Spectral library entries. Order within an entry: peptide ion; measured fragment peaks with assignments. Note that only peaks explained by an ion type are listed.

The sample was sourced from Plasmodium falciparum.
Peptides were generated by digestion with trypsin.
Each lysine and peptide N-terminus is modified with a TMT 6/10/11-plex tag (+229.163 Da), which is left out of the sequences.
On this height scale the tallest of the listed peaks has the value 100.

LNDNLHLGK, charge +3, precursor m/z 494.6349
[110.0714, 100](imm H)  [433.2967, 49](y2+)  [546.3804, 40](y3+)  [686.3655, 35](b4+)  [230.1698, 25](cleaved tag)  [799.4492, 24](b5+)  [572.3229, 18](b3+)  [771.4542, 13](a5+)
[376.2750, 10](y1+)  [342.2228, 8](y4++)  [251.1498, 7](internal LH)  [223.1548, 6](internal LH-CO)  [457.2964, 6](b2+)  [683.4390, 6](y4+)  [343.2541, 5](b1+)  [658.3714, 4](a4+)
[468.7587, 3](b6++)  [669.3400, 2](b4-NH3+)  [315.2589, 2](a1+)  [365.1933, 1](internal NLH)  [230.0772, 1](internal ND)
Assignment confidence: firm, 99%